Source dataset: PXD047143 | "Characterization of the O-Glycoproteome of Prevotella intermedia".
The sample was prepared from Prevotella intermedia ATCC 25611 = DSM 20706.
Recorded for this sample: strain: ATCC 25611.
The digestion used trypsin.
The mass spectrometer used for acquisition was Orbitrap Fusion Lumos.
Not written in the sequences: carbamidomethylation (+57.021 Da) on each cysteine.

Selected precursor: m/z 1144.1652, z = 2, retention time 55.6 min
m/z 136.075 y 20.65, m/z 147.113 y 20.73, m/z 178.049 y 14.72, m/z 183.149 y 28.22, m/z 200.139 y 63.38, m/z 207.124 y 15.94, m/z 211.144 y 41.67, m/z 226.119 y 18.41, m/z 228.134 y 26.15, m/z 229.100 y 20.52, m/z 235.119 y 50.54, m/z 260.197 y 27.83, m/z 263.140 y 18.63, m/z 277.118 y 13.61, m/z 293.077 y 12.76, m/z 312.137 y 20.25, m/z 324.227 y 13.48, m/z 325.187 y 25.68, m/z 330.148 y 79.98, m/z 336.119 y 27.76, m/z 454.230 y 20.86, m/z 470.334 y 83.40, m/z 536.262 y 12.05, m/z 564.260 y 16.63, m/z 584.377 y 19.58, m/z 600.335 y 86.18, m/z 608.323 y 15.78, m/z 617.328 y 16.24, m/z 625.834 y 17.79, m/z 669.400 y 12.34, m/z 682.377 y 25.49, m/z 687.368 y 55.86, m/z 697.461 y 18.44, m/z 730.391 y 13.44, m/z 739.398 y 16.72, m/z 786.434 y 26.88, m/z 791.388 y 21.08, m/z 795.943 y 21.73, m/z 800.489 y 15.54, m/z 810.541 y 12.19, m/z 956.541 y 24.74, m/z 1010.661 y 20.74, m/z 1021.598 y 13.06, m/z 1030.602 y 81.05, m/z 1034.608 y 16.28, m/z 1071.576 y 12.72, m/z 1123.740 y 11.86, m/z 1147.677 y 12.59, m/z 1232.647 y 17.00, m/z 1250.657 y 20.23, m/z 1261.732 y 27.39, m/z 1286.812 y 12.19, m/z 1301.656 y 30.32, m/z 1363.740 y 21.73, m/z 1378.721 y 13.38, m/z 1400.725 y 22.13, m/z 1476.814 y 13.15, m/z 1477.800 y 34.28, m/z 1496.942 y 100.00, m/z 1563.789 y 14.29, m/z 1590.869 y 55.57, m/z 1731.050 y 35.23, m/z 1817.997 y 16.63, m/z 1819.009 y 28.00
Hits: {"NIPMTPHPIYLTVILNPLIK": "very strong"}
Molecular formula: C109H179N25O26S | Precursor error: -0.7 ppm | Intensity explained: 64% | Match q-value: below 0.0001
Peaks accounted for:
* 147.113 = y_1+
* 260.197 = y_2+
* 470.334 = y_4+
* 584.377 = y_5+
* 697.461 = y_6+
* 810.541 = y_7+
* 1010.661 = y_9+
* 1123.740 = y_10+
* 1286.812 = y_11+
* 1496.942 = y_13+
* 1731.050 = y_15+
* 1030.602 = y_18++
* 228.134 = b_2+
* 325.187 = b_3+
* 791.388 = b_7+
* 1378.721 = b_12+
* 1477.800 = b_13+
* 739.398 = b_13++
* 1590.869 = b_14+
* 795.943 = b_14++
* 1817.997 = b_16+
* 1021.598 = y_18-H2O++
* 730.391 = b_13-H2O++
* 200.139 = a_2+
* 183.149 = IP-CO internal
* 207.124 = PH-CO internal
* 211.144 = IP internal
* 229.100 = PM internal
* 235.119 = PH internal
* 312.137 = PMT-H2O internal
* 324.227 = PLI internal
* 330.148 = PMT internal
* 564.260 = PMTPH internal
* 608.323 = PHPIY internal
* 136.075 = immonium Y
* 1819.009 = b_16+ iso1